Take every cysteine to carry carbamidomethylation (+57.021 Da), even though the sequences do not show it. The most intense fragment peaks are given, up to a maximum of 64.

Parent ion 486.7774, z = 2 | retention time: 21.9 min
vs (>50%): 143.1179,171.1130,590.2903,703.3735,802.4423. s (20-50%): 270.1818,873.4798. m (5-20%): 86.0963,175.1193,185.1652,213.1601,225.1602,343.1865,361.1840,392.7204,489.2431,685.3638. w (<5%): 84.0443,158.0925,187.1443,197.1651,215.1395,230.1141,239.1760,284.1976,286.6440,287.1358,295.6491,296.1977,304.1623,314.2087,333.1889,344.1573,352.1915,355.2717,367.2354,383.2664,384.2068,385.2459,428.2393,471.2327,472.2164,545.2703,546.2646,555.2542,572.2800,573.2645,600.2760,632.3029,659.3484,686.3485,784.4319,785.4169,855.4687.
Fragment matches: 175.12 [y1], 304.16 [y2], 361.18 [y3], 489.24 [y4], 590.29 [y5], 295.65 [y5++], 703.37 [y6], 352.19 [y6++], 802.44 [y7], 873.48 [y8], 171.11 [b2], 270.18 [b3], 383.27 [b4], 158.09 [y1-NH3], 287.14 [y2-NH3], 344.16 [y3-NH3], 471.23 [y4-H2O], 472.22 [y4-NH3], 572.28 [y5-H2O], 573.26 [y5-NH3], 286.64 [y5-H2O++], 685.36 [y6-H2O], 686.35 [y6-NH3], 343.19 [y6-H2O++], 784.43 [y7-H2O], 785.42 [y7-NH3], 392.72 [y7-H2O++], 855.47 [y8-H2O], 428.24 [y8-H2O++], 143.12 [a2], 355.27 [a4], 185.17 [VL-CO internal], 187.14 [LT-CO internal], 213.16 [VL internal], 215.14 [LT internal], 230.11 [TQ internal], 284.20 [AVL internal], 296.20 [VLT-H2O internal], 314.21 [VLT internal], 385.25 [AVLT internal], 84.04 [imm E-H2O], 86.10 [imm L/I]
ID: VAVLTQGER - 0.99
Molecular formula: C41H73N13O14
Theoretical neutral mass: 971.5400 Da
Cleavages seen: 8 of 8
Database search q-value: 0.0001
Residues whose order the peaks leave open: none

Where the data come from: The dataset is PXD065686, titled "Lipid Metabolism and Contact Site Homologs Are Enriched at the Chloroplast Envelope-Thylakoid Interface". Organism: Lathyrus oleraceus. Sample conditions: material: chloroplast membrane fraction; extract: sucrose gradient membrane fraction, in-gel tryptic digest. enzyme=trypsin. Instrument for these spectra: Orbitrap Eclipse.